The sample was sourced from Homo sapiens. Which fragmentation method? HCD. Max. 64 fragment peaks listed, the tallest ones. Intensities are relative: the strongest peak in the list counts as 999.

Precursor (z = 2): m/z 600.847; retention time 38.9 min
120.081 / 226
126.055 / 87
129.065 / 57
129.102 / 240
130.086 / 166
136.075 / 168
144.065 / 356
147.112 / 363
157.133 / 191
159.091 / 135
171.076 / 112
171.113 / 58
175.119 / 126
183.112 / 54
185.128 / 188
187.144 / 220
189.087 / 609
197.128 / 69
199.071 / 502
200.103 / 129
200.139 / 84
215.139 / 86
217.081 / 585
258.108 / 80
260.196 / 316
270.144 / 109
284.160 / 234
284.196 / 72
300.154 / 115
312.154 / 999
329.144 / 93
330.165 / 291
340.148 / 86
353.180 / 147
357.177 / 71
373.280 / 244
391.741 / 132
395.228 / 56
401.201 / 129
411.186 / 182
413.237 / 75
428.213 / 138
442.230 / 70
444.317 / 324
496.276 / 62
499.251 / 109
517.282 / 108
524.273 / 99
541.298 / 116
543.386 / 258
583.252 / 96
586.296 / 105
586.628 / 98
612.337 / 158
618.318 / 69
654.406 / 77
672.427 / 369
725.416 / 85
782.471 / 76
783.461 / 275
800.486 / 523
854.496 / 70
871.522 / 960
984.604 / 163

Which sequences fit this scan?
DTLAQEVALLK (99%)

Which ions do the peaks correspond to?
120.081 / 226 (none)
126.055 / 87 (none)
129.065 / 57 (none)
129.102 / 240 (y1-H2O)
130.086 / 166 (y1-NH3)
136.075 / 168 (none)
144.065 / 356 (none)
147.112 / 363 (y1)
157.133 / 191 (int. LA-CO)
159.091 / 135 (none)
171.076 / 112 (none)
171.113 / 58 (int. VA)
175.119 / 126 (none)
183.112 / 54 (none)
185.128 / 188 (int. LA)
187.144 / 220 (int. TL-CO)
189.087 / 609 (a2)
197.128 / 69 (int. TL-H2O)
199.071 / 502 (b2-H2O)
200.103 / 129 (int. AQ)
200.139 / 84 (none)
215.139 / 86 (int. TL)
217.081 / 585 (b2)
258.108 / 80 (int. QE)
260.196 / 316 (y2)
270.144 / 109 (none)
284.160 / 234 (none)
284.196 / 72 (int. VAL)
300.154 / 115 (int. EVA)
312.154 / 999 (b3-H2O)
329.144 / 93 (int. AQE)
330.165 / 291 (b3)
340.148 / 86 (none)
353.180 / 147 (none)
357.177 / 71 (int. QEV)
373.280 / 244 (y3)
391.741 / 132 (y7-H2O(2+))
395.228 / 56 (none)
401.201 / 129 (b4)
411.186 / 182 (none)
413.237 / 75 (int. EVAL)
428.213 / 138 (int. AQEV)
442.230 / 70 (int. LAQE)
444.317 / 324 (y4)
496.276 / 62 (none)
499.251 / 109 (none)
517.282 / 108 (none)
524.273 / 99 (none)
541.298 / 116 (none)
543.386 / 258 (y5)
583.252 / 96 (none)
586.296 / 105 (none)
586.628 / 98 (none)
612.337 / 158 (none)
618.318 / 69 (none)
654.406 / 77 (none)
672.427 / 369 (y6)
725.416 / 85 (none)
782.471 / 76 (y7-H2O)
783.461 / 275 (y7-NH3)
800.486 / 523 (y7)
854.496 / 70 (y8-NH3)
871.522 / 960 (y8)
984.604 / 163 (y9)

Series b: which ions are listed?
b2, b3 and b4.

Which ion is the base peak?
mz=312.154; ion=b3-H2O; description=the first 3 residues (DTL), charge 1+ after loss of water

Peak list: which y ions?
y1, y2, y3, y4, y5, y6, y7, y8 and y9.